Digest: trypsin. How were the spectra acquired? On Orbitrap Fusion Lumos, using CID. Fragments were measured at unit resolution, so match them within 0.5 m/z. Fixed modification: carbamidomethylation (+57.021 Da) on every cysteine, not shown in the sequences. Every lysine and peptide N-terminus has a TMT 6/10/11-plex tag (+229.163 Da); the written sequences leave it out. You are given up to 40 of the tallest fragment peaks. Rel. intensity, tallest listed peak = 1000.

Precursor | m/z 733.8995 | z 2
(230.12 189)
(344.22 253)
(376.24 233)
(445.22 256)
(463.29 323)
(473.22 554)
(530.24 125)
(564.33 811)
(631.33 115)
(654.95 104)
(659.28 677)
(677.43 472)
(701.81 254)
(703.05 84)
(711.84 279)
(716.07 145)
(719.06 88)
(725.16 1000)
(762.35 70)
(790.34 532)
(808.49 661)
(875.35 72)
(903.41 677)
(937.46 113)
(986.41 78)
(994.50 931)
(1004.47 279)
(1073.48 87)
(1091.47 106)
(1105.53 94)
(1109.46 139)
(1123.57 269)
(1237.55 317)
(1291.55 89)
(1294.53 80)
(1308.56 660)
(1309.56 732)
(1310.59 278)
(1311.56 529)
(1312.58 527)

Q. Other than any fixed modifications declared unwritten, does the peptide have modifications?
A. None.

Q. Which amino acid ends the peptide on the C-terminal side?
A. Lysine, K.

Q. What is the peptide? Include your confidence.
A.
  NEGEMITSK | 99%

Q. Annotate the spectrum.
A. 344.22: b1 | 376.24: y1 | 445.22: a2 | 463.29: y2 | 473.22: b2 | 530.24: b3 | 564.33: y3 | 631.33: a4 | 659.28: b4 | 677.43: y4 | 725.16: precursor-H2O(2+) | 762.35: a5 | 790.34: b5 | 808.49: y5 | 875.35: a6 | 903.41: b6 | 937.46: y6 | 986.41: b7-H2O | 994.50: y7 | 1004.47: b7 | 1073.48: b8-H2O | 1091.47: b8 | 1105.53: y8-H2O | 1123.57: y8

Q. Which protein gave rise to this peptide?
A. 5'-3' exoribonuclease 1 (XRN1, Q8IZH2), residues 405 to 413.

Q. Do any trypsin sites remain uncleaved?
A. No missed sites.